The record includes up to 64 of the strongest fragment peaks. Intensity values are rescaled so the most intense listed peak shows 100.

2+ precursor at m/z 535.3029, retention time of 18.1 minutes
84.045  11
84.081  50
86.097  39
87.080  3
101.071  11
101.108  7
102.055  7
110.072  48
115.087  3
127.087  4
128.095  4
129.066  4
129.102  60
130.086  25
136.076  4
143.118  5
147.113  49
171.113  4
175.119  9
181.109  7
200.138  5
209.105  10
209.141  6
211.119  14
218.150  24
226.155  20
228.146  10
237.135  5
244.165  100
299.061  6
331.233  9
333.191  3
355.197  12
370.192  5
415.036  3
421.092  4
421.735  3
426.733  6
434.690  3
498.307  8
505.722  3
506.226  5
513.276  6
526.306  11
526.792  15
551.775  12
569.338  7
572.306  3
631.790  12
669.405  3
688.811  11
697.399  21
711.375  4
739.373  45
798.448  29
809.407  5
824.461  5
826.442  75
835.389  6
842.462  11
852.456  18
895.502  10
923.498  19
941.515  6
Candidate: ARPTSPELAK
Assignment confidence: 99%
PTMs: none
Calculated mass: 1068.5928 Da
Bonds covered: 5 of 9
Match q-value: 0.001
Source protein: Transposase (F7D13_09600, A0ABX6EHZ7)
Location: 108-117
Neutral mass: 1068.591 Da
Peak labels: 147.113 -> y_1, 218.150 -> y_2, 331.233 -> y_3, 842.462 -> y_8, 421.735 -> y_8(2+), 228.146 -> b_2, 513.276 -> b_5, 739.373 -> b_7, 370.192 -> b_7(2+), 852.456 -> b_8, 426.733 -> b_8(2+), 923.498 -> b_9, 129.102 -> y_1-18, 130.086 -> y_1-17, 200.138 -> y_2-18, 211.119 -> b_2-17, 711.375 -> a_7, 824.461 -> a_8, 895.502 -> a_9, 526.792 -> parent-17(2+), 84.045 -> imm. E-18, 84.081 -> imm. K-17, 86.097 -> imm. L/I, 101.108 -> imm. K, 102.055 -> imm. E

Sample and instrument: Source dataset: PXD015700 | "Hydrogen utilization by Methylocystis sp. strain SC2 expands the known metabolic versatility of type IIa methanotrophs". The sample was obtained from Methylocystis hydrogenophila. Sample details: strain: SC2; material: cells. Digestion of the proteins employed trypsin. Instrument for these spectra: Q Exactive.